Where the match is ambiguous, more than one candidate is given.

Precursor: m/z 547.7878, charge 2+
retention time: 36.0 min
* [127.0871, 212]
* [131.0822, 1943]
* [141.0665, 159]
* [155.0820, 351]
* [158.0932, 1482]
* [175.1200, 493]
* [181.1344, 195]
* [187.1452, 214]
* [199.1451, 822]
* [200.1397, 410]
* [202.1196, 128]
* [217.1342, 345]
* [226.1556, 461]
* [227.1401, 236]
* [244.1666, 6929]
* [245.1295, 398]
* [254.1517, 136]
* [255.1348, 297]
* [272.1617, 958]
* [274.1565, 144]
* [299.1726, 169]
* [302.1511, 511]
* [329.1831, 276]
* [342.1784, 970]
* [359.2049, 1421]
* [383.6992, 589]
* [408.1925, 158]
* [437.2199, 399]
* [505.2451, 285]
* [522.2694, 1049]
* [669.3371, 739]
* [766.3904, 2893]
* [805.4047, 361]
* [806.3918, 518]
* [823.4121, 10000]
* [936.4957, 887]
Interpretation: (cam)-TLGPFYPSR (fair)
Measured neutral mass: 1093.561 Da
Identified fragments: 175.1200 y1, 359.2049 y3, 522.2694 y4, 669.3371 y5, 766.3904 y6, 383.6992 y6(2+), 823.4121 y7, 936.4957 y8, 272.1617 b2, 329.1831 b3, 158.0932 y1-17, 342.1784 y3-17, 505.2451 y4-17, 805.4047 y7-18, 806.3918 y7-17, 254.1517 b2-18, 131.0822 a1, 244.1666 a2, 127.0871 int(GP-28), 155.0820 int(GP), 217.1342 int(PF-28), 245.1295 int(PF), 302.1511 int(GPF), 408.1925 int(PFY)

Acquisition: The biological material was derived from Homo sapiens. The sample: material: lens fiber cells; extract: urea-insoluble fraction; lens region: inner nucleus. Digestion: trypsin. Note that the data were acquired on Q Exactive with HCD fragmentation.